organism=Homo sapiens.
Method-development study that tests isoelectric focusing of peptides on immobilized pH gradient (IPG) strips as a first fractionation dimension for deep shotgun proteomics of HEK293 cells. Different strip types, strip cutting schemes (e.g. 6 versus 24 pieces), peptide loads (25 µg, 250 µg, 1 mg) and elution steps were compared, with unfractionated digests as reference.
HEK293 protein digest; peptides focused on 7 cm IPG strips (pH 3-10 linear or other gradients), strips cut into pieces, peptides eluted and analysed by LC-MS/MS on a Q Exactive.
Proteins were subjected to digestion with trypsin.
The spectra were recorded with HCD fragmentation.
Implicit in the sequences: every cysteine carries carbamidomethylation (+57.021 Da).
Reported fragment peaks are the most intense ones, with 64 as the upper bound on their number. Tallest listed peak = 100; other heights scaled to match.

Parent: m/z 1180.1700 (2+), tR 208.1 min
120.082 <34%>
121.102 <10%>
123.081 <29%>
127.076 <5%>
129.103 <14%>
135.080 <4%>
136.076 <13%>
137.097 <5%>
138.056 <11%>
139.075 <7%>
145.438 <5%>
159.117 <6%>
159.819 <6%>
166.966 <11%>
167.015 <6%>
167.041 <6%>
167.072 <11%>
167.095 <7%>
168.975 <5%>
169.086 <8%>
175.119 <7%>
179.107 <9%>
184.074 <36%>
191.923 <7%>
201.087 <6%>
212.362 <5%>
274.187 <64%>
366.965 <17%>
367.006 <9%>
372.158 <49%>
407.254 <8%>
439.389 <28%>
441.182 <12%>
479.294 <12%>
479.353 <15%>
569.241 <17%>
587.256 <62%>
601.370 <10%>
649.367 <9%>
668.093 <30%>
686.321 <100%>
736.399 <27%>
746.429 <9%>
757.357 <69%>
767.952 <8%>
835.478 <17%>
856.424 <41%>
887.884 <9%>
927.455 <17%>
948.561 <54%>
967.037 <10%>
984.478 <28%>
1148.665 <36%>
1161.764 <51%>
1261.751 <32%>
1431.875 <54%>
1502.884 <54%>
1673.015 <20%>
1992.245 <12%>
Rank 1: QLMSQVAVAGLLTVLVSFLDVR
Estimated confidence: strong, 90%
Other possibilities: none found
Molecular formula: C107H183N27O30S; Theoretical neutral mass: 2358.3345 Da; Precursor error: -3.8 ppm; Share of listed intensity explained: 32%; Backbone bonds with an ion: 11 of 21; Protein match: 26S proteasome non-ATPase regulatory subunit 2 (PSMD2, Q13200); Location: 786-807; Neutral mass: 2358.325 Da; Residues whose order the peaks leave open: Q1-V6, A7-V8, G10-L11, T13-V14, F18-D20
Identified fragments:
120.082 <34%> <immonium F>
121.102 <10%> <?>
123.081 <29%> <?>
127.076 <5%> <?>
129.103 <14%> <?>
135.080 <4%> <?>
136.076 <13%> <?>
137.097 <5%> <?>
138.056 <11%> <?>
139.075 <7%> <?>
145.438 <5%> <?>
159.117 <6%> <?>
159.819 <6%> <?>
166.966 <11%> <?>
167.015 <6%> <?>
167.041 <6%> <?>
167.072 <11%> <?>
167.095 <7%> <?>
168.975 <5%> <?>
169.086 <8%> <?>
175.119 <7%> <y1>
179.107 <9%> <?>
184.074 <36%> <?>
191.923 <7%> <?>
201.087 <6%> <?>
212.362 <5%> <?>
274.187 <64%> <y2>
366.965 <17%> <?>
367.006 <9%> <?>
372.158 <49%> <?>
407.254 <8%> <?>
439.389 <28%> <?>
441.182 <12%> <?>
479.294 <12%> <?>
479.353 <15%> <?>
569.241 <17%> <?>
587.256 <62%> <?>
601.370 <10%> <?>
649.367 <9%> <y5>
668.093 <30%> <?>
686.321 <100%> <?>
736.399 <27%> <y6>
746.429 <9%> <?>
757.357 <69%> <?>
767.952 <8%> <?>
835.478 <17%> <y7>
856.424 <41%> <?>
887.884 <9%> <?>
927.455 <17%> <?>
948.561 <54%> <y8>
967.037 <10%> <?>
984.478 <28%> <?>
1148.665 <36%> <y10>
1161.764 <51%> <?>
1261.751 <32%> <y11>
1431.875 <54%> <y13>
1502.884 <54%> <y14>
1673.015 <20%> <y16>
1992.245 <12%> <?>